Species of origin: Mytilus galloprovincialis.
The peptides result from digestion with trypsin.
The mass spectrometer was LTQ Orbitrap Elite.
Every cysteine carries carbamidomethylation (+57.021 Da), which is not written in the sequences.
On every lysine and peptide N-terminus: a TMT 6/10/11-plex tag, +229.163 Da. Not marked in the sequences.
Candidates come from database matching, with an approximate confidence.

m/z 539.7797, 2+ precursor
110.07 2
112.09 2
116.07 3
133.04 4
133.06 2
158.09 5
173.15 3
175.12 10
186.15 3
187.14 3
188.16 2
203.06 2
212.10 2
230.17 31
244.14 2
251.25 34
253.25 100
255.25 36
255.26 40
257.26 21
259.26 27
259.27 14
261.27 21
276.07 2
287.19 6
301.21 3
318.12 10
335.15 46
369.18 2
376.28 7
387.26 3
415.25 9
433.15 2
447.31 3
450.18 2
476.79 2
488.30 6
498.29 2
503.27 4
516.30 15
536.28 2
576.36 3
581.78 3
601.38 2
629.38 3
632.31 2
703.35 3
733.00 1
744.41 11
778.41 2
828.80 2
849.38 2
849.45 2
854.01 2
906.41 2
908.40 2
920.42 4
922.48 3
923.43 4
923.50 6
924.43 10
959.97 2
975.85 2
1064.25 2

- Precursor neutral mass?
  It is 1077.545 Da, since (m/z − 1.00728) × 2 gives that value.

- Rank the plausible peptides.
  GQTIDCR
Estimated confidence: 99%

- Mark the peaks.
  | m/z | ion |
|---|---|
| 335.15 | y2 |
| 230.17 | whole tag |
| 516.30 | b3 |
| 744.41 | b5 |
| 175.12 | y1 |
| 318.12 | y2-NH3 |
| 415.25 | b2 |
| 287.19 | b1 |
| 488.30 | a3 |
| 158.09 | y1-NH3 |
| 133.04 | immonium C(cam) |
| 387.26 | a2 |
| 629.38 | b4 |
| 450.18 | y3 |
| 433.15 | y3-NH3 |
| 601.38 | a4 |
| 112.09 | immonium R-NH3 |
| 498.29 | b3-H2O |

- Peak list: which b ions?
  b1, b2, b3, b4 and b5.

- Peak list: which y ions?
  y1, y2 and y3.

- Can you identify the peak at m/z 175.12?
  The signal at m/z 175.12 corresponds to y1, namely the last residue (R), charge 1+.